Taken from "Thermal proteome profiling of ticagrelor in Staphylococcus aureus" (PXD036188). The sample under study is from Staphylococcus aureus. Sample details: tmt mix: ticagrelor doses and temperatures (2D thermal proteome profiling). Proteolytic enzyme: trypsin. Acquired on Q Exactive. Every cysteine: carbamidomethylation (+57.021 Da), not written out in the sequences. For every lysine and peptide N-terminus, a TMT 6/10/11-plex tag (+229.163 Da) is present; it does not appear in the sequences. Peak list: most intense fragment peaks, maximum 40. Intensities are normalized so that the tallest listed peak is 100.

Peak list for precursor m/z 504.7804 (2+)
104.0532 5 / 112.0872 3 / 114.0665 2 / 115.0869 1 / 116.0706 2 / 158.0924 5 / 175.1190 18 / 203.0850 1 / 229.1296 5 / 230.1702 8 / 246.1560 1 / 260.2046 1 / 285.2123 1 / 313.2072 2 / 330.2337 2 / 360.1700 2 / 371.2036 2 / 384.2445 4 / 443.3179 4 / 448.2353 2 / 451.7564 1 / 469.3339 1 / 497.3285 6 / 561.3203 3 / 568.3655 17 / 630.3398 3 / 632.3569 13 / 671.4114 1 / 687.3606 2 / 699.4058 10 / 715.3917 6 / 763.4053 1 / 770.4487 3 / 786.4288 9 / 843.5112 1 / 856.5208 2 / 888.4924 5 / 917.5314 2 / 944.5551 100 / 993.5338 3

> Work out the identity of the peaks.
175.1190 y1+ +R
246.1560 y2+ +A
448.2353 b2+ +M(+15.99)A
561.3203 b3+ +I
632.3569 b4+ +A
763.4053 b5+ +M
158.0924 y1-NH3+
229.1296 y2-NH3+
360.1700 y3-NH3+
384.2445 b2-CH4SO+
497.3285 b3-CH4SO+
568.3655 b4-CH4SO+
699.4058 b5-CH4SO+
104.0532 M immonium
112.0872 R-NH3 immonium
230.1702 tag ion

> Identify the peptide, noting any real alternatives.
M(+15.99)AIAMAR
Confidence in the match: 99%
Next best: none

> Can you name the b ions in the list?
b2, b3, b4 and b5.

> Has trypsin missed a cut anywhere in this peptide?
None were missed.

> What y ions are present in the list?
y1 and y2.

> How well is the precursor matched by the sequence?
+0.3 ppm, based on a calculated m/z of 504.7802.